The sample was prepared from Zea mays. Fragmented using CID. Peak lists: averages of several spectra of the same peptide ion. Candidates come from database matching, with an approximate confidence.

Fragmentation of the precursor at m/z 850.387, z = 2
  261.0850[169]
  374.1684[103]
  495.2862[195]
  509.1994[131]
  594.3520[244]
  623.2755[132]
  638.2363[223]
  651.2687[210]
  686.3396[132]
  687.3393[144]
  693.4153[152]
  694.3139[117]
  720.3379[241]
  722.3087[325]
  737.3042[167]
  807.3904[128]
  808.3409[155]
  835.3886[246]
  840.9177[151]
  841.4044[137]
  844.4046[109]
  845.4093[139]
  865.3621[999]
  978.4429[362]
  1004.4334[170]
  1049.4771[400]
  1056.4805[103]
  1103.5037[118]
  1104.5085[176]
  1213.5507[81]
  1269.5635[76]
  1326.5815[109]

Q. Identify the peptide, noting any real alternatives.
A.
#1 MELGGYAIGAVEDC[+57.0215]SK (confident, 99%)

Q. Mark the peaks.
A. 261.0850 (b2); 374.1684 (b3); 509.1994 (y4); 623.2755 (a6); 638.2363 (y5); 651.2687 (b6); 694.3139 (a7); 720.3379 (y14 2+); 722.3087 (b7); 737.3042 (y6); 807.3904 (a8); 808.3409 (y7); 835.3886 (b8); 865.3621 (y8); 978.4429 (y9); 1049.4771 (y10); 1269.5635 (y12); 1326.5815 (y13)

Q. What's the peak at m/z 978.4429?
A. The identity of the m/z 978.4429 peak is y9: the last 9 residues (IGAVEDCSK), charge 1+.

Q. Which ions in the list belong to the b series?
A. b2, b3, b6, b7 and b8.